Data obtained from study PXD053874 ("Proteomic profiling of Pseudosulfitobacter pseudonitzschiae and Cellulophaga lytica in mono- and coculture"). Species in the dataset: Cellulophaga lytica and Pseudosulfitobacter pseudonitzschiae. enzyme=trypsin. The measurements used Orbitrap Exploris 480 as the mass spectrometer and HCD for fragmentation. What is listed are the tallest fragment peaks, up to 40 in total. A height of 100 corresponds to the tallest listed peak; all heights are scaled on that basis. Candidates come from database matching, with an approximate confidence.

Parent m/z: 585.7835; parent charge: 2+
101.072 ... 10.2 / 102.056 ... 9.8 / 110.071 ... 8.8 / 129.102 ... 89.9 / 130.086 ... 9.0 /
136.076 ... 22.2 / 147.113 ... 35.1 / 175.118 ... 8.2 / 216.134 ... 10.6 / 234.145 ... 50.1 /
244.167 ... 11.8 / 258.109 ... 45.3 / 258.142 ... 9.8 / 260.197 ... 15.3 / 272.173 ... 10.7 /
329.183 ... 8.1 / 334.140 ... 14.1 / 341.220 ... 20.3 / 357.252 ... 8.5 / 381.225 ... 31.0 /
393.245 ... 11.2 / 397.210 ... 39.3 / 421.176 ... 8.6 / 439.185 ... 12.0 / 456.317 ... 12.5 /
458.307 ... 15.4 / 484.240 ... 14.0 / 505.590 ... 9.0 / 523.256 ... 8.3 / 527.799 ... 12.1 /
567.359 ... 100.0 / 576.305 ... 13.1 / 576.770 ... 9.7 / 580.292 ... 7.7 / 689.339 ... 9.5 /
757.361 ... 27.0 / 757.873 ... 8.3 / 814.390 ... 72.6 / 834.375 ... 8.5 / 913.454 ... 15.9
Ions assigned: 147.113 is y1 +K, 381.225 is y3 +PH, 757.361 is y7, 814.390 is y8 +G, 913.454 is y9 +V, 258.109 is b3 +AGE, 129.102 is y1-H2O, 130.086 is y1-NH3, 101.072 is a2, 102.056 is immonium E, 110.071 is immonium H
Proposed peptides:
1) AGEVGSSAMPHK - fairly confident, 90%
Mods: none
Formula: C48H79N15O17S
Calculated mass: 1169.5499 Da
Share of listed intensity explained: 42%
Backbone bonds with an ion: 5 of 11
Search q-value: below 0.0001
From protein: Adenylosuccinate lyase (Celly_0145, F0RG20)
Taxon: Cellulophaga lytica
Precursor neutral mass: 1169.552 Da
Order taken from the database: A1-E3, S6-M9, P10-H11